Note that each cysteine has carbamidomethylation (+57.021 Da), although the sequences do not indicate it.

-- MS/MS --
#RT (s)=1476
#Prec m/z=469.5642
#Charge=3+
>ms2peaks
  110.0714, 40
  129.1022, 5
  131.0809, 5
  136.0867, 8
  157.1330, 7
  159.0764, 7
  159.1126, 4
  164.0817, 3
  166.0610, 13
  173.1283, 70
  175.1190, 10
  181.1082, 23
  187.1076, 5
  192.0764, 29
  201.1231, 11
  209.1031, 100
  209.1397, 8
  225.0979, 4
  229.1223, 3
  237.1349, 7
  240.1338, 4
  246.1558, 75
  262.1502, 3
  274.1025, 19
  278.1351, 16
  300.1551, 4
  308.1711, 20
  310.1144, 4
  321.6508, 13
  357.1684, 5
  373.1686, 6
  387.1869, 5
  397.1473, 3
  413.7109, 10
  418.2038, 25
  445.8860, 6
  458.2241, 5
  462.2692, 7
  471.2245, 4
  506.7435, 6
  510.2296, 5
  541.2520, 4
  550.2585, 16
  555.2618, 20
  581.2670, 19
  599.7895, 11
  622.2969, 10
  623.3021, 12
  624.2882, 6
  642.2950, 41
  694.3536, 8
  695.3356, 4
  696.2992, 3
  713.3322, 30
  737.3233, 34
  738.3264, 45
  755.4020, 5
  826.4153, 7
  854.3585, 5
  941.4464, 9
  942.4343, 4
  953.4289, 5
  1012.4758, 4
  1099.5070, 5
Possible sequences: {"AHVSADLASHGDAR": "99%"}
Chemical formula: C57H91N21O21 | Mass error: +0.7 ppm | Backbone bonds with an ion: 12 of 13 | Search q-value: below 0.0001 | Source protein: Cobaltochelatase subunit CobN (cobN, A0A9R0P3W8) | Location: 932-945 | Protein's organism: Amycolatopsis mediterranei | Neutral mass: 1405.671 Da | Order not fixed by the main ion series: G11-D12
Ions assigned: 209.1031 b2; 246.1558 y2; 642.2950 y6; 110.0714 imm. H; 713.3322 y7; 418.2038 y4; 181.1082 a2; 555.2618 y5; 308.1711 b3; 581.2670 b6; 274.1025 int(SAD); 278.1351 y5^2; 550.2585 y11^2; 321.6508 y6^2; 599.7895 y12^2; 175.1190 y1; 413.7109 y8^2; 941.4464 y9; 694.3536 b7; 209.1397 int(HV-28); 826.4153 y8; 237.1349 int(HV); 159.0764 int(SA); 445.8860 y13^3; 624.2882 y6-18; 506.7435 y10^2; 373.1686 int(VSAD); 131.0809 int(SA-28); 357.1684 y7^2; 387.1869 int(SADL); 1099.5070 y11; 187.1076 int(VS); 471.2245 y9^2; 225.0979 int(SH); 300.1551 int(ADL); 1012.4758 y10; 541.2520 y11-18^2; 159.1126 int(VS-28); 310.1144 int(HGD); 397.1473 int(SHGD); 696.2992 y7-17

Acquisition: Taxon: Amycolatopsis mediterranei S699. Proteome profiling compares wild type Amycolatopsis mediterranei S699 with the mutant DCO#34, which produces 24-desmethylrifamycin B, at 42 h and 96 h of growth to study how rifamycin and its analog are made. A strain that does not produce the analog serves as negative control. The protease used was trypsin. Measurements were performed with Q Exactive as the instrument.